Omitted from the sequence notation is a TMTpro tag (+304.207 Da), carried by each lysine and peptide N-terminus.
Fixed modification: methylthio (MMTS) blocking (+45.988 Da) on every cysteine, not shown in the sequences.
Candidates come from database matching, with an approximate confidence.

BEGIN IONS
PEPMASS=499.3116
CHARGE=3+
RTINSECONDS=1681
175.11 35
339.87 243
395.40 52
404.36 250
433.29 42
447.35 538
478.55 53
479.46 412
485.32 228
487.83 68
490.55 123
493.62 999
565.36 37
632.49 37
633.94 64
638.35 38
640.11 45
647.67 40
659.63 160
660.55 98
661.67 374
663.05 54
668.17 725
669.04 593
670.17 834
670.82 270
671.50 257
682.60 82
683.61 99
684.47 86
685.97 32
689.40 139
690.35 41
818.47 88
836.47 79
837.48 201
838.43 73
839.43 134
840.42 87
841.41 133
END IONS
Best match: RVEEAKR
Confidence: moderate
Next best: -
Observed mass: 1494.913 Da
Assignments: 175.11 y1, 404.36 y4++, 689.40 b3, 818.47 b4, 661.67 b6++, 395.40 y4-H2O++, 671.50 b3-H2O, 433.29 a1, 339.87 y3++ or y6-H2O+++, 493.62 p-H2O+++, 690.35 b3 isotope

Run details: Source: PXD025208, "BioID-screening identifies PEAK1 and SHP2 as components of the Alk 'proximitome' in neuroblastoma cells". The sample is from Homo sapiens. The study used BioID proximity labelling to identify proteins near the receptor tyrosine kinase ALK in neuroblastoma cells. Cells expressing inducible ALK-BirA* fusions were stimulated with ALKAL ligands with or without the ALK inhibitor lorlatinib. Biotinylated proteins were pulled down and quantified by TMT multiplexing. Sample details: strain: neuroblastoma cell line expressing inducible ALK-BirA*; material: cells; extract: streptavidin pull-down of biotinylated proteins. Proteins were proteolysed with trypsin. Mass spectrometer: Orbitrap Fusion Lumos. Fragmentation method: CID. Fragments were measured at unit resolution, so match them within 0.5 m/z.